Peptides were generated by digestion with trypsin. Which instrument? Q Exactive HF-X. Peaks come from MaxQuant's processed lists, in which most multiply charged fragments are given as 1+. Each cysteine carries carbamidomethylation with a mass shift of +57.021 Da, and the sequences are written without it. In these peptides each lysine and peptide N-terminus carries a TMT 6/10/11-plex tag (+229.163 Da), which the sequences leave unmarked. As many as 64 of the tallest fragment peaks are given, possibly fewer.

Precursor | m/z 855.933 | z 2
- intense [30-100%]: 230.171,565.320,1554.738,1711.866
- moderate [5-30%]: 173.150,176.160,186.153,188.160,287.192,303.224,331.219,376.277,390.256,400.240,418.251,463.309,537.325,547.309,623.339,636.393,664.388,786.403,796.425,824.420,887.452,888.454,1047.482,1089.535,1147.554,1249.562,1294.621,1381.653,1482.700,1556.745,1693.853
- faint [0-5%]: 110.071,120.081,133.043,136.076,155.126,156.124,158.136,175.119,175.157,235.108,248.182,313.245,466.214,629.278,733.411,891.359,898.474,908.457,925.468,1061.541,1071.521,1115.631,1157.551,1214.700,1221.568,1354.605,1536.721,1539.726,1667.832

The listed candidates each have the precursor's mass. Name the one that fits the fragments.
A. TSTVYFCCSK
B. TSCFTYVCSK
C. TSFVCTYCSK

Best fit: C

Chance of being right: 0.99
Peak labels: F immonium 120.08; C(cam) immonium 133.04; Y immonium 136.08; cleaved tag 230.17; internal SF 235.11; a1 303.22; b1 331.22; y1 376.28; a2 390.26; b2-H2O 400.24; b2 418.25; y2 463.31; a3 537.33; b3-H2O 547.31; b3 565.32; y3 623.34; a4 636.39; b4 664.39; y4 786.40; a5 796.43; b5 824.42; y5 887.45; b6 925.47; y6 1047.48